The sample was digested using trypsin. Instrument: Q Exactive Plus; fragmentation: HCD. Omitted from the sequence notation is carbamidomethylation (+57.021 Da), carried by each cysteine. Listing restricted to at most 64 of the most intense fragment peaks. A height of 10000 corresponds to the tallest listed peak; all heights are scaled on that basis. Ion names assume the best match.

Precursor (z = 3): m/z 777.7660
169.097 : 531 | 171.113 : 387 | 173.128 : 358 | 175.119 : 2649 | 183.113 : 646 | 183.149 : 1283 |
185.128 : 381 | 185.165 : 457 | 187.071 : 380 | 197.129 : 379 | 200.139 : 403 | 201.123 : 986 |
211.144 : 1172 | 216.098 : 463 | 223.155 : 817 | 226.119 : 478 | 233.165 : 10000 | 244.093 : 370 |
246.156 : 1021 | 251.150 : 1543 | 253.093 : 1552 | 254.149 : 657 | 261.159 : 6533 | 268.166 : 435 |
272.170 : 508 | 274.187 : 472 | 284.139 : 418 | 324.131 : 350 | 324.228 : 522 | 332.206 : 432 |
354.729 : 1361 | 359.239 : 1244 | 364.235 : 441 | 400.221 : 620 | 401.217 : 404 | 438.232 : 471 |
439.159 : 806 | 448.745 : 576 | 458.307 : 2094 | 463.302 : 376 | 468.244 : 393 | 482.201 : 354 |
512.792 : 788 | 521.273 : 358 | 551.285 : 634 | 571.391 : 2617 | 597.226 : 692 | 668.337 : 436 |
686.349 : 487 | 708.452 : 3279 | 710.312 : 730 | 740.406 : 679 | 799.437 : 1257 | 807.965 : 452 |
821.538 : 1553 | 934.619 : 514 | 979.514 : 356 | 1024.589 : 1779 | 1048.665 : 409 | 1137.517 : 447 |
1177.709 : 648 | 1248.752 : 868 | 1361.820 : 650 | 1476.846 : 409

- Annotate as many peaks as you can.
  y1: 175.119
y2: 246.156
y3: 359.239
y4: 458.307
y5: 571.391
y6: 708.452
y6++: 354.729
y7: 821.538
y8: 934.619
y9: 1048.665
y10: 1177.709
y11: 1248.752
y12: 1361.820
y13: 1476.846
y18++: 979.514
b2: 261.159
a2: 233.165
internal IS-CO: 173.128
internal IS-H2O: 183.113
internal LA: 185.128
internal GE: 187.071
internal IS: 201.123
internal SAG: 216.098
internal IH-CO: 223.155
internal EN: 244.093
internal IH: 251.150
internal HD: 253.093
internal GEH: 324.131
internal IIH: 364.235
internal GEHD: 439.159
internal IHLV: 463.302

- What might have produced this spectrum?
  IFISAGEHDLAENIIHLVLAR
Assignment confidence: very high, 99%

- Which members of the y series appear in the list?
  y1, y2, y3, y4, y5, y6, y7, y8, y9, y10, y11, y12, y13 and y18.

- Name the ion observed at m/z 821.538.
  What appears at m/z 821.538 is y7, namely the last 7 residues (IHLVLAR), charge 1+.

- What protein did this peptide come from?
  3-methylmercaptopropionyl-CoA dehydrogenase (acd_2, A0A9W6LTH2, Methylocystis echinoides), residues 196 to 216.